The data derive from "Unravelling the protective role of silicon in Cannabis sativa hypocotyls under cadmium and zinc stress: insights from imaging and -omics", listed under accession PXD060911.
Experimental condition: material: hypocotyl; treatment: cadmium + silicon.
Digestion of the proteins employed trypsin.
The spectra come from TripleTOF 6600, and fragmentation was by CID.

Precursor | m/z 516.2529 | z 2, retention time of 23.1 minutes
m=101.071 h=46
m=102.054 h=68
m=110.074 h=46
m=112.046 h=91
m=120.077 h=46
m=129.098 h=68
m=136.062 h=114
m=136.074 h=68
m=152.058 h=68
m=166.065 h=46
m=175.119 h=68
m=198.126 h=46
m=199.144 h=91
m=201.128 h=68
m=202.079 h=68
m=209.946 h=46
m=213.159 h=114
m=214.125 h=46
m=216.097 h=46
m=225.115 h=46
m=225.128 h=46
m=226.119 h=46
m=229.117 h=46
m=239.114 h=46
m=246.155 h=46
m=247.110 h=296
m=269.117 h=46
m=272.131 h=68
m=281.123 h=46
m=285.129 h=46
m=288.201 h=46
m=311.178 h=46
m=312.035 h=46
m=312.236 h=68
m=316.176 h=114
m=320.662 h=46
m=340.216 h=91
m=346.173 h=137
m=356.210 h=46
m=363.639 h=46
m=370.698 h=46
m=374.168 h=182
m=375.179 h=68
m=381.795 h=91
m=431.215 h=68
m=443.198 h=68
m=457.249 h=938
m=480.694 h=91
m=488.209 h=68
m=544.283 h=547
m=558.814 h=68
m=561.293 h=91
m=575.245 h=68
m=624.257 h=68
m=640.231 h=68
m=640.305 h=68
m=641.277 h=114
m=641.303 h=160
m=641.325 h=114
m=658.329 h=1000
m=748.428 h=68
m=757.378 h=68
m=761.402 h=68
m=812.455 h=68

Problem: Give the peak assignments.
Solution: y1 (175.119); y2 (246.155); y4 (457.249); y5 (544.283); y6 (658.329); b3 (374.168); b4 (488.209); b5 (575.245); y6-H2O (640.305); y6-NH3 (641.303); y6-H2O++ (320.662); a2 (247.110); a3 (346.173); int. NS (202.079); Imm-Q (101.071); Imm-Y (136.074)

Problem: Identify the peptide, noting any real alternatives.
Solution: [Gln->pyro-Glu]-QYVNSPNAR, probability 95%

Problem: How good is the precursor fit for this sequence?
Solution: With a calculated m/z of 516.2489, the error comes to +7.8 ppm.

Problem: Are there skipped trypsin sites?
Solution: No missed sites.

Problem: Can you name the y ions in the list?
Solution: y1, y2, y4, y5 and y6.